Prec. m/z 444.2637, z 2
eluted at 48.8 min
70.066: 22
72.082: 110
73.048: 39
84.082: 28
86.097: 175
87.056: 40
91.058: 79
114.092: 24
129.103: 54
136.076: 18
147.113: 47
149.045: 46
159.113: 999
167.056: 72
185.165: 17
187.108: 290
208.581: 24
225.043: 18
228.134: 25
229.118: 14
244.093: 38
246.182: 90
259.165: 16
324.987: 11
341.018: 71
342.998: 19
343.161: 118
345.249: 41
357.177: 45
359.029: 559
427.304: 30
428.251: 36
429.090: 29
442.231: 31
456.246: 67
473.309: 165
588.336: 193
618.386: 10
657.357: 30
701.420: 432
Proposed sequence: SVLDGAVVK
Certainty: very high
Alternative assignments: none
Mods: none
Calculated monoisotopic mass: 886.5124 Da
Error: +0.5 ppm
Share of listed intensity explained: 69%
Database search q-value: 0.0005
Protein: Tyrosine-protein kinase FRK (FRK, P42685)
Protein positions: 155-163
Organism: Homo sapiens
Stretches of unproven order: S1-V2, G5-A6
Peak identities: {"immonium V": 72.082, "immonium K-NH3": 84.082, "immonium L/I": 86.097, "y1-H2O": 129.103, "y1": 147.113, "a2": 159.113, "b2": 187.108, "internal-GAV": 228.134, "internal-LD": 229.118, "internal-DGA": 244.093, "y2": 246.182, "internal-DGAV": 343.161, "y3": 345.249, "internal-LDGA": 357.177, "y5": 473.309, "y6": 588.336, "y7": 701.420}

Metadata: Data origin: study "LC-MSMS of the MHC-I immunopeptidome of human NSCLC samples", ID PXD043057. The sample was obtained from Homo sapiens. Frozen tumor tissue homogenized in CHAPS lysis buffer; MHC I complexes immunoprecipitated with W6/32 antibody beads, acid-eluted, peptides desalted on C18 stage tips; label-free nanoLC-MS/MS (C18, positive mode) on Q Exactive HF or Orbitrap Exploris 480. Sample details: material: lung tumor tissue; clinical group: non-small cell lung carcinoma; extract: MHC class I immunoprecipitation (W6/32), eluted peptides. The samples were not digested with a protease.